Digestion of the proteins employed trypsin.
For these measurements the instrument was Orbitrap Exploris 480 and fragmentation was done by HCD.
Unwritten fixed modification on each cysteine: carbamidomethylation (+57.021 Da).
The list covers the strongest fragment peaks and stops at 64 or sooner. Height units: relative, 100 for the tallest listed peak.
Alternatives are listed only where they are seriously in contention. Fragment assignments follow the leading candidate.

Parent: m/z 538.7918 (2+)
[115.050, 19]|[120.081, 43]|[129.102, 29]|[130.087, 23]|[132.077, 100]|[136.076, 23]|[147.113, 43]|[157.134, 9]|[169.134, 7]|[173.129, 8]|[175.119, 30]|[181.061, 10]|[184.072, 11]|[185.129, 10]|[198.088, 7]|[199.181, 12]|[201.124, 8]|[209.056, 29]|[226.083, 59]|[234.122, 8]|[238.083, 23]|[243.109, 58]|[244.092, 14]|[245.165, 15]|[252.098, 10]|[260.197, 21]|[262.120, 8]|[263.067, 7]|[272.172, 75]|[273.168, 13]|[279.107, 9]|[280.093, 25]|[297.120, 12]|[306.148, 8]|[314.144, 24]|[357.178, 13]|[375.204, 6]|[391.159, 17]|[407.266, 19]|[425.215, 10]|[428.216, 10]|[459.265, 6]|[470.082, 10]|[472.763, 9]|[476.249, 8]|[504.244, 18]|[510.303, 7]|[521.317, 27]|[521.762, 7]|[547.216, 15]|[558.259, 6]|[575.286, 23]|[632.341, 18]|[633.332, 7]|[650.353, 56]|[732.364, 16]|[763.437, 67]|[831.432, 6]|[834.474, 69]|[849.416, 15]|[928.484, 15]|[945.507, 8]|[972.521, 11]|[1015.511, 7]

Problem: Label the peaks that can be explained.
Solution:
120.081 → immonium F
129.102 → y_1-H2O
130.087 → y_1-NH3
147.113 → y_1
157.134 → internal-AI-CO
185.129 → internal-AI
226.083 → b_2-NH3
234.122 → internal-NF-CO
243.109 → b_2
244.092 → internal-EN
260.197 → y_2
262.120 → internal-NF
297.120 → b_3-NH3
314.144 → b_3
357.178 → internal-IEN
375.204 → internal-NFL
391.159 → internal-ENF
407.266 → y_3
428.216 → internal-AIEN
472.763 → y_8-H2O++
504.244 → internal-IENF
632.341 → y_5-H2O
633.332 → y_5-NH3
650.353 → y_5
763.437 → y_6
834.474 → y_7
945.507 → y_8-NH3

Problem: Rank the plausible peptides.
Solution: NQAIENFLK [0.99]

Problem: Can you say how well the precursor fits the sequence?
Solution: That is an error of +2.6 ppm, since the calculated m/z is 538.7904.

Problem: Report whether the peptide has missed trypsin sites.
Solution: No site was missed.

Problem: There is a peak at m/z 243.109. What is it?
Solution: m/z 243.109 = b_2; the first 2 residues (NQ), charge 1+.